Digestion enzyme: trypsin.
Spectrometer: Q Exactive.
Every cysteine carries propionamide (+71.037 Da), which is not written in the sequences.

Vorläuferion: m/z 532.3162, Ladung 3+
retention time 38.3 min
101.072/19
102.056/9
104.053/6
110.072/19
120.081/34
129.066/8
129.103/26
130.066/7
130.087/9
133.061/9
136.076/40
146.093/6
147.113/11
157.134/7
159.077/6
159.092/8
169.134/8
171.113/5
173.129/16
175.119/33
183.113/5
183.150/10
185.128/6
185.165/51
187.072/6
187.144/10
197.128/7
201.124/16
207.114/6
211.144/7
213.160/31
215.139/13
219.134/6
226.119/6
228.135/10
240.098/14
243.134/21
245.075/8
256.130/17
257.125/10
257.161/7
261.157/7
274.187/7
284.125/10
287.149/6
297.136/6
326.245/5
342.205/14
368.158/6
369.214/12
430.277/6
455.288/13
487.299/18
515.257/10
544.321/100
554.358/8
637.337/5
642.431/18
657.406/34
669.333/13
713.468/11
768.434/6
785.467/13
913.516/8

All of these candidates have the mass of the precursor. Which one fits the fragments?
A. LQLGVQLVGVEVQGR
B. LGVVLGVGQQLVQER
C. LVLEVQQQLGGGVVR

Pick C, LVLEVQQQLGGGVVR. Series b and y, matched ions: 1 for A, 2 for B and 12 for C.

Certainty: near certain
Assignments:
mz,ion
101.07,imm. Q
102.06,imm. E
175.12,y1
185.17,a2
213.16,b2
228.14,internal LGG
257.16,y2-NH3
274.19,y2
326.25,b3
342.21,internal VLE
430.28,y4
455.29,b4
487.30,y5
544.32,y6
554.36,b5
657.41,y7
768.43,y8-NH3
785.47,y8
913.52,y9